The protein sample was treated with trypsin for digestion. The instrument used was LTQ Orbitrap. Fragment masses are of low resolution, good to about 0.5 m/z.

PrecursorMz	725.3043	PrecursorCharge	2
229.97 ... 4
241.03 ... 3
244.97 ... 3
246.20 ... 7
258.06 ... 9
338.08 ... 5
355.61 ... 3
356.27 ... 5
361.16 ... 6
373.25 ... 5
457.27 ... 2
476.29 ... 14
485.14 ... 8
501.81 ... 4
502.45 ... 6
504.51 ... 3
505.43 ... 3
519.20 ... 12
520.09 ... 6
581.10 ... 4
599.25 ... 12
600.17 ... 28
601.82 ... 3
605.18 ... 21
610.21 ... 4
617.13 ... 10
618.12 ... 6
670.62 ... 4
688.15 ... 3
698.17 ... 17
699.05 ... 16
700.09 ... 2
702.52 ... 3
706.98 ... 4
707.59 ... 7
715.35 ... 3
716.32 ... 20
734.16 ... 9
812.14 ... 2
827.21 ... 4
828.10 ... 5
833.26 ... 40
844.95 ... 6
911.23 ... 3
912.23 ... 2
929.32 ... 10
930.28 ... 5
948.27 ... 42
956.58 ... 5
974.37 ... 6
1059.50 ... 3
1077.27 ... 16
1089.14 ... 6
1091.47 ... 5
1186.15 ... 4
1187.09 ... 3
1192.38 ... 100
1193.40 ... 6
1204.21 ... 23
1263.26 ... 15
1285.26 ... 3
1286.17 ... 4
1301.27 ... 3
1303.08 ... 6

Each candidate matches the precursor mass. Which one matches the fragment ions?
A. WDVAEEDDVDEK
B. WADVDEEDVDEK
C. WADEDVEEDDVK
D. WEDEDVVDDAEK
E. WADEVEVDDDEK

Select C (WADEDVEEDDVK). Matched b and y fragment ions: 5 for A, 11 for B, 20 for C, 2 for D and 9 for E.

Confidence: 0.99
Fragment matches: 246.20 (y2) | 361.16 (y3) | 476.29 (y4) | 605.18 (y5) | 734.16 (y6) | 833.26 (y7) | 948.27 (y8) | 1077.27 (y9) | 1192.38 (y10) | 1263.26 (y11) | 258.06 (b2) | 617.13 (b5) | 974.37 (b8) | 1089.14 (b9) | 1204.21 (b10) | 599.25 (b5-H2O) | 600.17 (b5-NH3) | 698.17 (b6-H2O) | 827.21 (b7-H2O) | 1186.15 (b10-H2O) | 1285.26 (b11-H2O) | 229.97 (a2) | 688.15 (a6) | 1187.09 (b10-H2O M+1) | 1193.40 (y10 M+1)